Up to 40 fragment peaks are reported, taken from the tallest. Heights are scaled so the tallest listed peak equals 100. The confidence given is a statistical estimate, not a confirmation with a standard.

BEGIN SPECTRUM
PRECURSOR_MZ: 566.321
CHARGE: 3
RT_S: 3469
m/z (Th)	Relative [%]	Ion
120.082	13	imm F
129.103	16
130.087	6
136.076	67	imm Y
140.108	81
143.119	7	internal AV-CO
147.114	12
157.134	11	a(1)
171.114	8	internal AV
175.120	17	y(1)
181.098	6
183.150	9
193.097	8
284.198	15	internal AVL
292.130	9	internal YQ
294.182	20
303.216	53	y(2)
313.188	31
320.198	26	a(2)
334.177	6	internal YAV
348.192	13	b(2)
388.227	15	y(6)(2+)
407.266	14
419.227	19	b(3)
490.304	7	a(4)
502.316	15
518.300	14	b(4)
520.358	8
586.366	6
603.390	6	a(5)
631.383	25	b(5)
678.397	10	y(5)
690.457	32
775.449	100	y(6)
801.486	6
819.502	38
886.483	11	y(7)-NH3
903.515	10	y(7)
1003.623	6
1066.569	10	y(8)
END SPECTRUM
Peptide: K(prop)YAVLYQPLFDKR
Estimated confidence: favoured, 80%
Other candidates: (prop)-KYAVLYQPLFDKR (outside chance, 5%); other (outside chance, 15%)
The site of the modification is ambiguous.

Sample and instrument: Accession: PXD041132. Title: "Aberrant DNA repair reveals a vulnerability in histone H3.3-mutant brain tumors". Species: Homo sapiens. Sample conditions: strain: U2OS; material: cells (histone gel bands from total extract). Digestion of the proteins employed trypsin. Setup: Q Exactive HF, HCD.